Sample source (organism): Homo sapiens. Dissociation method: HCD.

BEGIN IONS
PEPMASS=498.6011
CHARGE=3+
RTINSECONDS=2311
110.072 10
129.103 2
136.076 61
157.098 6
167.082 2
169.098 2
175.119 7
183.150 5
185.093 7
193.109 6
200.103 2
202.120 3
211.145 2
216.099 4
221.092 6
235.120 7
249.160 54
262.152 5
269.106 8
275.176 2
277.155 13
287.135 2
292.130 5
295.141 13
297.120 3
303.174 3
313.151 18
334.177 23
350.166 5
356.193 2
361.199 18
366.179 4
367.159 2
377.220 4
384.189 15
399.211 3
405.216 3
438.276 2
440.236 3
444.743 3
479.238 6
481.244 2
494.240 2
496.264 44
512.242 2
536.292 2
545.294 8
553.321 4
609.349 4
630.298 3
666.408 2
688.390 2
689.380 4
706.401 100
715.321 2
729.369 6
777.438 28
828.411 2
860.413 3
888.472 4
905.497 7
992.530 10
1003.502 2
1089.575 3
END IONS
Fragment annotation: 175.119 = y1+, 262.152 = y2+, 399.211 = y3+, 496.264 = y4+, 609.349 = y5+, 706.401 = y6+, 777.438 = y7+, 905.497 = y8+, 992.530 = y9+, 1089.575 = y10+, 545.294 = y10++, 277.155 = b2+, 334.177 = b3+, 405.216 = b4+, 479.238 = y4-NH3+, 688.390 = y6-H2O+, 689.380 = y6-NH3+, 888.472 = y8-NH3+, 444.743 = y8-NH3++, 536.292 = y10-H2O++, 249.160 = a2+, 377.220 = a4+, 157.098 = int(PS-CO), 167.082 = int(PS-H2O), 169.098 = int(AP), 183.150 = int(PL-CO), 185.093 = int(PS), 200.103 = int(QA), 211.145 = int(PL), 216.099 = int(SQ), 221.092 = int(YG), 235.120 = int(PH), 287.135 = int(SQA), 292.130 = int(YGA), 295.141 = int(PSQ-H2O), 313.151 = int(PSQ), 384.189 = int(APSQ), 481.244 = int(PSQAP), 110.072 = imm H, 136.076 = imm Y
Interpretation: LYGAPSQAPLPHSR
Match probability: 99%
Mass error: +1.9 ppm; From protein: Coiled-coil domain-containing protein 120 (CCDC120, Q96HB5); Precursor neutral mass: 1492.781 Da; Stretches of unproven order: L1-Y2